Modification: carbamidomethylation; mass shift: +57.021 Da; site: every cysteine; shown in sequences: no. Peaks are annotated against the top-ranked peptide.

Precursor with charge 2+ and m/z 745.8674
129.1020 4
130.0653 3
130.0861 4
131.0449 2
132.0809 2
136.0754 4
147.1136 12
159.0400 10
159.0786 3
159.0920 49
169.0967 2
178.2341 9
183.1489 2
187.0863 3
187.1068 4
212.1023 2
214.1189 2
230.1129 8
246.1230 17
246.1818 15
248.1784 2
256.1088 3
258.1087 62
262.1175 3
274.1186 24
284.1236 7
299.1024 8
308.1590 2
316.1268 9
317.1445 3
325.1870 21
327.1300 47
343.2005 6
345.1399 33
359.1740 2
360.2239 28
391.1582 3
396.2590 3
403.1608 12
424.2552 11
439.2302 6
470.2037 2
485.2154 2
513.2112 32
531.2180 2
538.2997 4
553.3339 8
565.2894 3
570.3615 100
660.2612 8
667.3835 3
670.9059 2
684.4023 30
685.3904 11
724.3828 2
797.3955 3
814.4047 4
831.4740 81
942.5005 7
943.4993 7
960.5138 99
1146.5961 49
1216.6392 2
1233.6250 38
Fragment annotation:
- y1, 147.1136
- y2, 246.1818
- y3, 360.2239
- y5, 570.3615
- y6, 684.4023
- y7, 831.4740
- y8, 960.5138
- y9, 1146.5961
- y10, 1233.6250
- b1, 159.0400
- b2, 258.1087
- b3, 345.1399
- b4, 531.2180
- b5, 660.2612
- y1-H2O, 129.1020
- y1-NH3, 130.0861
- y3-NH3, 343.2005
- y5-NH3, 553.3339
- y6-NH3, 667.3835
- y8-H2O, 942.5005
- y9-NH3^2, 565.2894
- b3-H2O, 327.1300
- b4-H2O, 513.2112
- a1, 131.0449
- a2, 230.1129
- a3, 317.1445
- VS-H2O internal, 169.0967
- VS internal, 187.1068
- NP internal, 212.1023
- NV internal, 214.1189
- SW-CO internal, 246.1230
- SW-H2O internal, 256.1088
- FN internal, 262.1175
- SW internal, 274.1186
- WE internal, 316.1268
- NPL internal, 325.1870
- FNP internal, 359.1740
- EFN internal, 391.1582
- SWE internal, 403.1608
- PLNV internal, 424.2552
- NPLN internal, 439.2302
- imm(W), 159.0920
- y8-H2O+i, 943.4993
Sequence: (+43.01)-DVSWEFNPLNVK
Confidence in the match: 0.90
Calculated monoisotopic mass: 1489.7201 Da; Observed mass: 1489.720 Da

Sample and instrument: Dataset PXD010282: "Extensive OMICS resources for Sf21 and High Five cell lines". Species listed for the study: Spodoptera frugiperda and Trichoplusia ni. Conditions of this sample: strain: High Five; material: cells; extract: tryptic peptides, high pH reversed-phase prefractionated; method: MaxQuant Andromeda peak list, HCD FTMS. Protein digestion was performed with trypsin. Fragment peaks have been charge-reduced to 1+ wherever their charge could be determined.